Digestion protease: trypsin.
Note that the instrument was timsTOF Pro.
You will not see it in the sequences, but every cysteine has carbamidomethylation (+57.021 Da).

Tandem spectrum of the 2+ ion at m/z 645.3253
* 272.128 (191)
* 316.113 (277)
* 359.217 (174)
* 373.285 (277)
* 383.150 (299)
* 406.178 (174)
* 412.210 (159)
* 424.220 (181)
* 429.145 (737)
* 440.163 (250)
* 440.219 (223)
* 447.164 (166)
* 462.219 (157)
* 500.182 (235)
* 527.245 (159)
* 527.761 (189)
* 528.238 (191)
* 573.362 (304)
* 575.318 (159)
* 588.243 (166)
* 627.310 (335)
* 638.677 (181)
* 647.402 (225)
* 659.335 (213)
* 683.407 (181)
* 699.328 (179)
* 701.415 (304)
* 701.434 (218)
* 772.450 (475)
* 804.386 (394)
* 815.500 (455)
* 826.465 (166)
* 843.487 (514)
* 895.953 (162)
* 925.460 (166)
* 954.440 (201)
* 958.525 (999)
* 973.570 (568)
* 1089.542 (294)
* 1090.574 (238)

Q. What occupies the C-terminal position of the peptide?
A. Lysine, K.

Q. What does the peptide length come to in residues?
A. 12 residues long.

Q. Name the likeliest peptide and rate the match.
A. EAMDAAQAEIIK (99%)

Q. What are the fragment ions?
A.
373.285	y3
573.362	y5
701.415	y6
772.450	y7
843.487	y8
958.525	y9
1089.542	y10
683.407	y6-H2O
826.465	y8-NH3
429.145	b4-H2O
500.182	b5-H2O

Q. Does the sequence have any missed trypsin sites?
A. Zero.